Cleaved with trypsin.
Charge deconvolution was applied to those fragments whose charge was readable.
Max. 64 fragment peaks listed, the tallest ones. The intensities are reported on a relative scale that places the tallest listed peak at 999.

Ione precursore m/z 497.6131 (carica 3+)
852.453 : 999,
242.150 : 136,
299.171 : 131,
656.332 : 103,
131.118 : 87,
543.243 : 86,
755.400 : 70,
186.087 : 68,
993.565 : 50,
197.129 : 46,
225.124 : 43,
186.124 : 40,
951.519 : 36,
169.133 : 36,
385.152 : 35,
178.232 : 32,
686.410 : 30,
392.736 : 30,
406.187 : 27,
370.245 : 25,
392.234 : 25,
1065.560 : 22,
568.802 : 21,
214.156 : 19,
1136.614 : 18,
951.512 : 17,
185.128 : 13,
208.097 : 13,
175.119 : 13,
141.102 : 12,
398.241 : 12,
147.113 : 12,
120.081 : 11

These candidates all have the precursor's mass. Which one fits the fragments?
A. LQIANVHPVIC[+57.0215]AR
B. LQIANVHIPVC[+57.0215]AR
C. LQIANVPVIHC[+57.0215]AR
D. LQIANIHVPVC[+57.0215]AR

C

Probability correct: 99%
Fragment assignments:
int(VP-CO) 169.133
y1 175.119
int(IA) 185.128
int(AN) 186.087
int(VP) 197.129
a2 214.156
b2-NH3 225.124
b2 242.150
int(IAN) 299.171
int(IANV) 398.241
y3 406.187
y4 543.243
y10²⁺ 568.802
y5 656.332
y6 755.400
y7 852.453
y8 951.519
y9 1065.560
y10 1136.614